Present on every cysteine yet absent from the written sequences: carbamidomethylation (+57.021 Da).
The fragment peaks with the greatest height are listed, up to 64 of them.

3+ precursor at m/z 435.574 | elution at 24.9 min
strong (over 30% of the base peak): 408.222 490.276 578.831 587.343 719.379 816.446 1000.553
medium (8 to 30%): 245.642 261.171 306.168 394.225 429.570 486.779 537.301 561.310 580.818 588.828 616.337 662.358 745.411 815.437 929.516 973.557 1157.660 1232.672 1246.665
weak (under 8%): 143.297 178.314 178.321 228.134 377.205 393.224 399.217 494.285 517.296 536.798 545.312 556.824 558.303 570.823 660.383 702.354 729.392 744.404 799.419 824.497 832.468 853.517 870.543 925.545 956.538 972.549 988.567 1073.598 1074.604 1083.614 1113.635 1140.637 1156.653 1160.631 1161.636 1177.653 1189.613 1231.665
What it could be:
  GASTRATGIPARF | 99%
Theoretical neutral mass: 1303.6997 Da; Share of listed intensity explained: 84%; Bonds covered: 12 of 12; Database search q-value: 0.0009; Measured neutral mass: 1303.700 Da; Order not fixed by the main ion series: none
Ion assignments: 245.642 is y4^2, 306.168 is z2, 377.205 is z3, 393.224 is y3, 399.217 is b9-18^2, 408.222 is b9^2, 429.570 is parent-18^3, 486.779 is z9^2, 490.276 is y4, 536.798 is y10-17^2, 537.301 is z10^2, 545.312 is y10^2, 561.310 is c6, 578.831 is c12^2, 580.818 is z11^2, 587.343 is z5, 588.828 is y11^2, 616.337 is z12^2, 660.383 is y6, 662.358 is c7, 702.354 is b8, 719.379 is c8, 744.404 is y7-17, 745.411 is z7, 815.437 is b9, 816.446 is z8, 832.468 is y8, 929.516 is c10, 972.549 is z9, 973.557 is z9+1, 988.567 is y9, 1000.553 is c11, 1073.598 is z10, 1074.604 is z10+1, 1156.653 is c12, 1160.631 is z11, 1161.636 is z11+1, 1231.665 is z12, 1232.672 is z12+1

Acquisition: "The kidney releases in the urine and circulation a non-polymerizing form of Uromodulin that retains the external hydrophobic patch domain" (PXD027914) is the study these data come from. The sample was prepared from Homo sapiens. Experimental condition: method: Orbitrap Fusion Lumos, chymotrypsin digest, EThcD. The peptides result from digestion with chymotrypsin. The fragments were produced by EThcD.